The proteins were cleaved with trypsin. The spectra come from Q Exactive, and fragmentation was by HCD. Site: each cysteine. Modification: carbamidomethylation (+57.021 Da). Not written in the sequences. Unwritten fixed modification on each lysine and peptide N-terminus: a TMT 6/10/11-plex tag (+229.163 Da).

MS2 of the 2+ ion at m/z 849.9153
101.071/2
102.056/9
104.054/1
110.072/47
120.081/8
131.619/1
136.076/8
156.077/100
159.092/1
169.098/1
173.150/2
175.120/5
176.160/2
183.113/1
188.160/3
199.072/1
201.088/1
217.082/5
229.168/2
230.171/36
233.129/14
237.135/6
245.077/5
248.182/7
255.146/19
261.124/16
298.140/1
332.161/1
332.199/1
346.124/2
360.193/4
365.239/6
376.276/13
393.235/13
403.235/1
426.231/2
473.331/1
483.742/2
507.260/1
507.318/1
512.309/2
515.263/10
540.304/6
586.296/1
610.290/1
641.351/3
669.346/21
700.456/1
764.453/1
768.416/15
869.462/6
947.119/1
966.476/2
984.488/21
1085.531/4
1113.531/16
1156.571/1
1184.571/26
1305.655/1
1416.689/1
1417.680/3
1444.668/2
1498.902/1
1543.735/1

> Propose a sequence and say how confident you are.
YFEVTDEAPYVH (prob. 0.99)

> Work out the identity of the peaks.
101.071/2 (?)
102.056/9 (Imm-E)
104.054/1 (?)
110.072/47 (Imm-H)
120.081/8 (Imm-F)
131.619/1 (?)
136.076/8 (Imm-Y)
156.077/100 (y1+)
159.092/1 (?)
169.098/1 (AP internal)
173.150/2 (?)
175.120/5 (?)
176.160/2 (?)
183.113/1 (?)
188.160/3 (?)
199.072/1 (TD-H2O internal)
201.088/1 (EA internal)
217.082/5 (TD internal)
229.168/2 (?)
230.171/36 (cleaved tag)
233.129/14 (PY-CO internal)
237.135/6 (y2-H2O+)
245.077/5 (DE internal)
248.182/7 (?)
255.146/19 (y2+)
261.124/16 (PY internal)
298.140/1 (EAP internal)
332.161/1 (APY internal)
332.199/1 (?)
346.124/2 (TDE internal)
360.193/4 (PYV internal)
365.239/6 (a1+)
376.276/13 (?)
393.235/13 (b1+)
403.235/1 (?)
426.231/2 (?)
473.331/1 (?)
483.742/2 (?)
507.260/1 (?)
507.318/1 (?)
512.309/2 (a2+)
515.263/10 (y4+)
540.304/6 (b2+)
586.296/1 (y5+)
610.290/1 (?)
641.351/3 (a3+)
669.346/21 (b3+)
700.456/1 (?)
764.453/1 (?)
768.416/15 (b4+)
869.462/6 (b5+)
947.119/1 (?)
966.476/2 (b6-H2O+)
984.488/21 (b6+)
1085.531/4 (a7+)
1113.531/16 (b7+)
1156.571/1 (a8+)
1184.571/26 (b8+)
1305.655/1 (?)
1416.689/1 (?)
1417.680/3 (?)
1444.668/2 (?)
1498.902/1 (?)
1543.735/1 (?)

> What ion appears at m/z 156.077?
m/z: 156.077 | Ion: y1+ | Description: the last residue (H), charge 1+

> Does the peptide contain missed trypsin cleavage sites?
Count: 0.

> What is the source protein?
Coronin (CORO1A, A0A669B4B6), residues 328 to 339.